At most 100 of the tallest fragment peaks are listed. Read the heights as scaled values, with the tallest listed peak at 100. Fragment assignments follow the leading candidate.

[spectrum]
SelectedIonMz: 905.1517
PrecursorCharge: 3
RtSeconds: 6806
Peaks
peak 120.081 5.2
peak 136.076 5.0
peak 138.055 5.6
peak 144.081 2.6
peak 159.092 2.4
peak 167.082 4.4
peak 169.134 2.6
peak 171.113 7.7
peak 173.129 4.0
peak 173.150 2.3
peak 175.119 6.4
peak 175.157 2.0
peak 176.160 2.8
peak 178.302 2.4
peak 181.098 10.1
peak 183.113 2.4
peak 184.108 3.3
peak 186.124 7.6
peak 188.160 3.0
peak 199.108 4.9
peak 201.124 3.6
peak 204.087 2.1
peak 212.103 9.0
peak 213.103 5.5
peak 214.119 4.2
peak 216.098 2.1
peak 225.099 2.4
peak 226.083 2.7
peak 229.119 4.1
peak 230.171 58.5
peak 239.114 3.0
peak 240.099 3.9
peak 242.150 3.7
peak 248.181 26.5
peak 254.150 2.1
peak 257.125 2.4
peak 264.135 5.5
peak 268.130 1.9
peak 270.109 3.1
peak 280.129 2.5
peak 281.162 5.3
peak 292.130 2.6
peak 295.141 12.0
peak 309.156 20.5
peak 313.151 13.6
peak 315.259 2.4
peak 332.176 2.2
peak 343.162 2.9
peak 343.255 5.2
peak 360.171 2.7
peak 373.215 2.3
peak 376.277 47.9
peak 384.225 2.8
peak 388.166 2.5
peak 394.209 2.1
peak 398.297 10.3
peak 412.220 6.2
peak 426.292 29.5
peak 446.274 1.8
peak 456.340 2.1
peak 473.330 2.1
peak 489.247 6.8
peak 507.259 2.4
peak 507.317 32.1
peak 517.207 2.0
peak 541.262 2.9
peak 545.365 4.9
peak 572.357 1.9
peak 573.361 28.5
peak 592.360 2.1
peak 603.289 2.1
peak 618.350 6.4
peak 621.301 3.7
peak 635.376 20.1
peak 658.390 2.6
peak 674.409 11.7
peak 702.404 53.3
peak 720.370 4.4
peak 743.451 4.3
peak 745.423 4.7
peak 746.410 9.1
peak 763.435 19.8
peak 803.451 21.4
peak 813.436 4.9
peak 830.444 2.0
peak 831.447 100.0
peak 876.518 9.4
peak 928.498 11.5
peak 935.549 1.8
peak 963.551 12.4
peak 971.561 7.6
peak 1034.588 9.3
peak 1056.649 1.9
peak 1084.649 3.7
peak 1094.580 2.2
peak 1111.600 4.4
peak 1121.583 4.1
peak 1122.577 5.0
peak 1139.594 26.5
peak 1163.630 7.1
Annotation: 376.277 y_1 +K[TMT6plex], 507.317 y_2 +M, 635.376 y_3 +Q, 763.435 y_4 +Q, 876.518 y_5 +L, 963.551 y_6 +S, 1034.588 y_7 +A, 1163.630 y_8 +E, 426.292 b_2 +[TMT6plex]-PV, 573.361 b_3 +F, 702.404 b_4 +E, 831.447 b_5 +E, 928.498 b_6 +P, 1139.594 b_8 +PN, 618.350 y_3-NH3, 745.423 y_4-H2O, 746.410 y_4-NH3, 813.436 b_5-H2O, 1121.583 b_8-H2O, 1122.577 b_8-NH3, 398.297 a_2, 545.365 a_3, 674.409 a_4, 803.451 a_5, 1111.600 a_8, 171.113 internal PT-CO, 173.129 internal SL-CO, 181.098 internal PT-H2O, 183.113 internal SL-H2O, 184.108 internal PN-CO, 186.124 internal NV-CO, 199.108 internal PT, 201.124 internal SL, 212.103 internal PN, 214.119 internal NV, 216.098 internal TN, 229.119 internal VE, 242.150 internal LQ, 257.125 internal QQ, 295.141 internal NPT-H2O, 309.156 internal PPN, 313.151 internal NPT, 343.162 internal NVE, 388.166 internal QQM, 412.220 internal PTNV, 507.259 internal PPNPT, 541.262 internal PTNVE, 621.301 internal PPNPTN, 120.081 immonium F, 230.171 intact tag
Candidate peptides:
  [TMT6plex]-PVFEEPPNPTNVEASLQQMK[TMT6plex]: 0.99
PTMs: a TMT 6/10/11-plex tag on the N-terminus and a TMT 6/10/11-plex tag on K20
Explained intensity: 79%
Cleavages seen: 14 of 19
Protein: Tropomodulin-2 (Tmod2, Q9JKK7)
Taxon: Mus musculus
Order not fixed by the main ion series: P1-V2, P7-N8, P9-V12

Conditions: This sample is of Mus musculus origin. Sample conditions: material: spinal cord, Triton X-100 insoluble fraction; extract: 0.5% Triton X-100 insoluble fraction. Proteins were subjected to digestion with trypsin. The measurements were made on Orbitrap Fusion Lumos.